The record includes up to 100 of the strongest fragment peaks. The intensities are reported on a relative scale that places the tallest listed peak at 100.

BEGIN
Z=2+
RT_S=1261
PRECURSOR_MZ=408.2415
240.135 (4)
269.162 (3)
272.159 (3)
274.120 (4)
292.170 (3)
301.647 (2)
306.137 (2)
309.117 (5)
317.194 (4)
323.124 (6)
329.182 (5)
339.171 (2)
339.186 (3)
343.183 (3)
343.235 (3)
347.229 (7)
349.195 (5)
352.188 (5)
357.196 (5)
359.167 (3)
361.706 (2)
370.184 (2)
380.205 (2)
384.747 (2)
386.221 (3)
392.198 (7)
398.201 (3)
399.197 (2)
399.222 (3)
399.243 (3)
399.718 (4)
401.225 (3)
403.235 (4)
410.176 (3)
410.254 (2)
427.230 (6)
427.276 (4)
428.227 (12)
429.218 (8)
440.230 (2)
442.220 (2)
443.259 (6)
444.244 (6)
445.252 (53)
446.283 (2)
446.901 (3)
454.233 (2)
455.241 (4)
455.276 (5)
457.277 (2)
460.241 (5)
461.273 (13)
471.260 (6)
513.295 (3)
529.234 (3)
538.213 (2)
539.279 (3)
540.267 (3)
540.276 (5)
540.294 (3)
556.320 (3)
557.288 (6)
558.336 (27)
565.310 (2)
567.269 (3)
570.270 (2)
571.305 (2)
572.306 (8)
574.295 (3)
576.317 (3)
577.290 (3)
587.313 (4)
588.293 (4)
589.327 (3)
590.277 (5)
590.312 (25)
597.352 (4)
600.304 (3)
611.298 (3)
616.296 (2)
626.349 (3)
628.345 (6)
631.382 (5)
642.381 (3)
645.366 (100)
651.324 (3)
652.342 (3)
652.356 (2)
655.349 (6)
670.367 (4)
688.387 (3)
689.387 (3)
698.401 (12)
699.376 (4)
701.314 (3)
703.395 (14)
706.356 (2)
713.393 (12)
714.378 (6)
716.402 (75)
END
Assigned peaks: y6 645.366, y7 716.402, y4 445.252, y5 558.336, y7-H2O 698.401, y4-NH3 428.227, y6-NH3 628.345, SIQ internal 329.182, y7-NH3 699.376, b3-H2O 240.135, y3 317.194, ASI internal 272.159
Top hit: VASIQAAR
Confidence in the match: 99%
Formula: C34H62N12O11; Intensity explained: 46%; Precursor neutral mass: 814.468 Da; Stretches of unproven order: A6-R8

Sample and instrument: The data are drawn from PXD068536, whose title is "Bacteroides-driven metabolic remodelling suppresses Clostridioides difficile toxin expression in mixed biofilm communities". The analysed material came from Phocaeicola dorei CL02T00C15. Sample details: strain: CL02T00C15; medium: SAB+ broth. The peptides come from proteins digested with trypsin. Mass spectrometer used: timsTOF Pro.